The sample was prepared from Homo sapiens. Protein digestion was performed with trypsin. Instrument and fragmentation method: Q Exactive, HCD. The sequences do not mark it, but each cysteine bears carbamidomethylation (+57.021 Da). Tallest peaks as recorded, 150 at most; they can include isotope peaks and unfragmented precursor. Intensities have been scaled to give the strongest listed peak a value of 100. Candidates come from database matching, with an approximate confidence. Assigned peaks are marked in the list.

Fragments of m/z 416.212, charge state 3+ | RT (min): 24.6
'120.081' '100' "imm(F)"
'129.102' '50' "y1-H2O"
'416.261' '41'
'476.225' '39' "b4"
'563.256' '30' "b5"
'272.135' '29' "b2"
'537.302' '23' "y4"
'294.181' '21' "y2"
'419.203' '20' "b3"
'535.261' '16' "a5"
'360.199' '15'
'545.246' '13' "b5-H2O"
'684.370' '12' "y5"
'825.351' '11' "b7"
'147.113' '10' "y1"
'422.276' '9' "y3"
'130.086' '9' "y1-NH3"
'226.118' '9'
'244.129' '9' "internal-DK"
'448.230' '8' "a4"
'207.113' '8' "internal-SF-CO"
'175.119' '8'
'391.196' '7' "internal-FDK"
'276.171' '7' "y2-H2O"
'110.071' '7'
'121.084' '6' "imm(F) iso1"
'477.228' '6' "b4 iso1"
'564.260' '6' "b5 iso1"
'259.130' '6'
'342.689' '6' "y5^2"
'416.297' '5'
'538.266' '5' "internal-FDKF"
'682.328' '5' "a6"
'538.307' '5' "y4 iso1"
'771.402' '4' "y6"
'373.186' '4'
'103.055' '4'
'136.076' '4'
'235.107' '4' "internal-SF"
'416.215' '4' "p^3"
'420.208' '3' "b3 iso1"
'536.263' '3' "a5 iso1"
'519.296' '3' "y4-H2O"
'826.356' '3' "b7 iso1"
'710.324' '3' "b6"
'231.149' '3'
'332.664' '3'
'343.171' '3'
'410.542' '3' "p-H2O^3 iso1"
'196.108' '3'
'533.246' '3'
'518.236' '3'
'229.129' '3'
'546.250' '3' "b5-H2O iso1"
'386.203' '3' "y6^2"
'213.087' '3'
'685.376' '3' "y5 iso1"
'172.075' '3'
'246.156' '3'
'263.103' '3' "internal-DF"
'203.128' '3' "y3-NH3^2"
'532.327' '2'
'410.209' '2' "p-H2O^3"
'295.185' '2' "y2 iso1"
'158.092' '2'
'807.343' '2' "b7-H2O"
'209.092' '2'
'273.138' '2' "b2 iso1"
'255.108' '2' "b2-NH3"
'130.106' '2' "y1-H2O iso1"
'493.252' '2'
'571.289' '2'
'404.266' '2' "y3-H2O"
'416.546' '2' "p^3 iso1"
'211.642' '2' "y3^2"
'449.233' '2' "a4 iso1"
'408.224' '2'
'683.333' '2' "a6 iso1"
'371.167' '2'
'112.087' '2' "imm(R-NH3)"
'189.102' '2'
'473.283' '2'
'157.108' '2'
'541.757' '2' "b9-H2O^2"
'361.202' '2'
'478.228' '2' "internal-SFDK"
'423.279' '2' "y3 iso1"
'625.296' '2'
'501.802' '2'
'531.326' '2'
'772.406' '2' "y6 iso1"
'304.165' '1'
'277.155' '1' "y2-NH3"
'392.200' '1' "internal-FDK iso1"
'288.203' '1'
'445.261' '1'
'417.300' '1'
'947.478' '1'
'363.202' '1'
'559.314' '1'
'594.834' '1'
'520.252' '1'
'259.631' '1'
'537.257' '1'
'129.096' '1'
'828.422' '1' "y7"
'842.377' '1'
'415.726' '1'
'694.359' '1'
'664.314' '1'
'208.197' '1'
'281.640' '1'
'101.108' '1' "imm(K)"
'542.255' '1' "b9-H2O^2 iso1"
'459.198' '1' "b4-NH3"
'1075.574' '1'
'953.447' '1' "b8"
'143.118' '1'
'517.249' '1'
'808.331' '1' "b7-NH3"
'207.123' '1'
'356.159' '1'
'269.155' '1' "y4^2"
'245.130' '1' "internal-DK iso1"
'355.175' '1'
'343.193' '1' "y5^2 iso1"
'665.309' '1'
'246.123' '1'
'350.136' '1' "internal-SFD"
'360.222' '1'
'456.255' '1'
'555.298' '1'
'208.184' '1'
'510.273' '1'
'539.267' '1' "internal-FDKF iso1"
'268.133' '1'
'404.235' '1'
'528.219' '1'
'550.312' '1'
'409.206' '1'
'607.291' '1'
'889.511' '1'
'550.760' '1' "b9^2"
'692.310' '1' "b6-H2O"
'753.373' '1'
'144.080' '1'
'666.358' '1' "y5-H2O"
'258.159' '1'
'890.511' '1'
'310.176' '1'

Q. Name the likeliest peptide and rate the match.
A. RDFGSFDKFK (confident, 99%)

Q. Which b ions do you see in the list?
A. b2, b3, b4, b5, b6, b7, b8 and b9.

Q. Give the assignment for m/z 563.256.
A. m/z 563.256 represents b5, namely the first 5 residues (RDFGS), charge 1+.

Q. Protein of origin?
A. Superoxide dismutase [Mn], mitochondrial (SOD2, P04179), residues 123 to 132.

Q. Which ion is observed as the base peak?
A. The ion at m/z 120.081 is imm(F), corresponding to the immonium ion of phenylalanine.